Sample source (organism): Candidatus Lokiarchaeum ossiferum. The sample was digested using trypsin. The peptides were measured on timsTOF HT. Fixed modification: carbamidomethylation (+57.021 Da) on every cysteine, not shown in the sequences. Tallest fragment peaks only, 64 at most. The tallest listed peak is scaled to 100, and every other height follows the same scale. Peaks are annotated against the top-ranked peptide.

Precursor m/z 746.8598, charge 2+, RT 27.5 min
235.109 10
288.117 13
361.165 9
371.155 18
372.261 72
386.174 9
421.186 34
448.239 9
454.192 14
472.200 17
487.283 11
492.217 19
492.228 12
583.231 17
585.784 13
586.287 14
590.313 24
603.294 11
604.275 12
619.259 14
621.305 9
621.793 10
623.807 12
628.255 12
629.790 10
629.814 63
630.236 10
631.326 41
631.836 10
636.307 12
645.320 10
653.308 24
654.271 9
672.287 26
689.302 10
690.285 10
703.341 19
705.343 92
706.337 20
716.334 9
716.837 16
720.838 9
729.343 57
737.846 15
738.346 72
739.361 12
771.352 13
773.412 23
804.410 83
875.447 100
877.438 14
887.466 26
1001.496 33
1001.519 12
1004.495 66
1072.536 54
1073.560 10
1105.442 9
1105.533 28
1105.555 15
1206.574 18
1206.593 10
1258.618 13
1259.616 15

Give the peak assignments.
{"235.109": "b2", "372.261": "y3", "421.186": "b3", "487.283": "y4", "492.228": "b4", "621.305": "y11-NH3++", "629.814": "y11++", "703.341": "y12++", "737.846": "prec-H2O++", "738.346": "prec-NH3++", "773.412": "y7", "887.466": "y8", "1001.496": "y9", "1072.536": "y10", "1258.618": "y11", "1259.616": "y11 13C"}

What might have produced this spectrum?
SFWANNTNADPKK
Conf.: 99%
Likely also present: GETTTEAVDAATAEK/2 at m/z 747.35, with b3 288.117, y4 448.239, y6 590.313, b6 619.259, y7 705.343, y8 804.410, y9 875.447, y10 1004.495, y11 1105.533